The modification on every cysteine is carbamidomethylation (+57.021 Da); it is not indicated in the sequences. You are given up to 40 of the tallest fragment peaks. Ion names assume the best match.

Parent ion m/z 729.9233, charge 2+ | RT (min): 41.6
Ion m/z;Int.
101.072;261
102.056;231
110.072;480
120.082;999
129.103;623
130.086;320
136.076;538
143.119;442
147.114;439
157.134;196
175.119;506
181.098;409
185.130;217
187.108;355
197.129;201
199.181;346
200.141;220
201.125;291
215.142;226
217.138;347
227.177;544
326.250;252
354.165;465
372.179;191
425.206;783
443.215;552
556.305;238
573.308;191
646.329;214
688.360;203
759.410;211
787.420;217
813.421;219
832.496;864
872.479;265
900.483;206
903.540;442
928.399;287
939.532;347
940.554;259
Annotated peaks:
ion	m/z
y1 +K	147.11
y7	832.50
y8 +A	903.54
b3 +[Formyl]-EIT	372.18
b4 +A	443.22
b5 +L	556.31
y1-H2O	129.10
y1-NH3	130.09
b3-H2O	354.17
b4-H2O	425.21
PSIM[Oxidation]K internal	573.31
imm(E)	102.06
Best match: [Formyl]-EITALAPSIM[Oxidation]KIK
How sure: very low

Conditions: The sample was prepared from Homo sapiens. The sample: material: kidney biopsy, formalin-fixed paraffin-embedded; clinical group: focal segmental glomerulosclerosis (children). Proteolysis: trypsin. Acquired on Q Exactive HF with HCD.